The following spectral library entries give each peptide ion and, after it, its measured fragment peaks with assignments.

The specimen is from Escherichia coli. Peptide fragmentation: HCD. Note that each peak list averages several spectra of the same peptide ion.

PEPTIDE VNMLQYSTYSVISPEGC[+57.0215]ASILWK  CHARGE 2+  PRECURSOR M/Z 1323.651
(214.119;32.0) b2+
(242.150;8.6) int. LQ
(245.132;4.4) int. ML
(246.091;7.1) int. NM
(263.141;8.0)
(284.124;4.1) int. PEG
(292.129;5.3) int. QY
(316.166;1.7) y2-NH3+
(333.193;20.8) y2+
(345.159;40.6) b3+
(359.175;10.2) int. NML
(373.190;10.0) int. MLQ
(413.222;5.3)
(446.276;20.3) y3+
(458.244;12.9) b4+
(487.235;9.2) int. NMLQ
(527.273;5.0)
(559.362;8.9) y4+
(569.273;5.0) b5-NH3+
(586.303;13.1) b5+
(619.254;5.3)
(626.333;4.4)
(646.394;12.9) y5+
(650.296;8.6)
(687.315;6.0)
(697.299;6.6)
(704.343;7.5)
(717.428;10.4) y6+
(732.334;8.5) b6-NH3+
(749.366;19.9) b6+
(774.352;4.2)
(784.332;9.0)
(810.389;3.2)
(836.401;6.3) b7+
(897.419;7.9)
(902.414;6.7)
(916.428;5.2)
(917.453;5.9) y8-NH3+
(919.436;7.8) b8-H2O+
(934.481;18.4) y8+
(937.439;5.4) b8+
(1028.510;6.1)
(1063.526;4.1) y9+
(1064.495;6.9)
(1082.501;15.3) b9-H2O+
(1100.516;7.4) b9+
(1142.563;4.8) y10-H2O+
(1160.578;79.0) y10+
(1169.534;8.3) b10-H2O+
(1247.610;100.0) y11+
(1250.593;5.0)
(1268.597;6.2) b11-H2O+
(1360.695;59.8) y12+
(1459.757;20.2) y13+
(1546.794;43.8) y14+
(1709.859;20.5) y15+
(1810.909;15.0) y16+
(1897.946;25.1) y17+
(2061.005;18.4) y18+
(2172.029;4.2) y19-NH3+
(2189.055;5.8) y19+
Match probability: 99%